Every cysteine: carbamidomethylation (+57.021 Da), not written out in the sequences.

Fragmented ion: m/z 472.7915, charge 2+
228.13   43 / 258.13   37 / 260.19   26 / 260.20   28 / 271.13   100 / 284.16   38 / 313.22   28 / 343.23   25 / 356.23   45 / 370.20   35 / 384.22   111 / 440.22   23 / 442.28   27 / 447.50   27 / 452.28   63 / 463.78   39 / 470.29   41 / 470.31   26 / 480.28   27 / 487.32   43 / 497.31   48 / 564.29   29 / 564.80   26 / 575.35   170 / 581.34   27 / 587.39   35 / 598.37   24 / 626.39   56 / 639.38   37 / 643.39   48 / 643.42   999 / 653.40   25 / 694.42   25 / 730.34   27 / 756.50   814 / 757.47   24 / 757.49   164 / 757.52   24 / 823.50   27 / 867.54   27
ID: STLGVNLLK
How sure: very high
PTMs: none
Theoretical neutral mass: 943.5702 Da
Mass error: -1.9 ppm
Matched intensity: 63%
Bonds covered: 4 of 8
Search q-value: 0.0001
From protein: GTP-binding protein (NEF87_005027, A0ABY6I2G3)
Order not fixed by the main ion series: S1-T2, G4-V5, N6-L7, L8-K9
Assigned peaks: 228.13 = internal-NL, 260.20 = y2, 284.16 = b3-H2O, 384.22 = internal-LGVN, 463.78 = parent-H2O^2, 470.29 = y4-NH3, 487.32 = y4, 626.39 = y6-NH3, 643.42 = y6, 756.50 = y7

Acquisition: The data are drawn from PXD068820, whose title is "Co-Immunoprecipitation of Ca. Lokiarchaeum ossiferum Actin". Sample: Candidatus Lokiarchaeum ossiferum. Mild formaldehyde crosslinking, detergent lysis, anti-Lokiactin or IgG magnetic-bead IP; on-bead LysC/trypsin digestion, C18 StageTips; nanoLC (Aurora C18, 60 min gradient) on timsTOF HT in DDA-PASEF mode; FragPipe label-free quantification. Recorded for this sample: material: formaldehyde-crosslinked cell lysate; treatment: anti-Lokiactin antibody pull-down; extract: immunoprecipitation, on-bead digest. Proteolysis: trypsin. Recorded on timsTOF HT.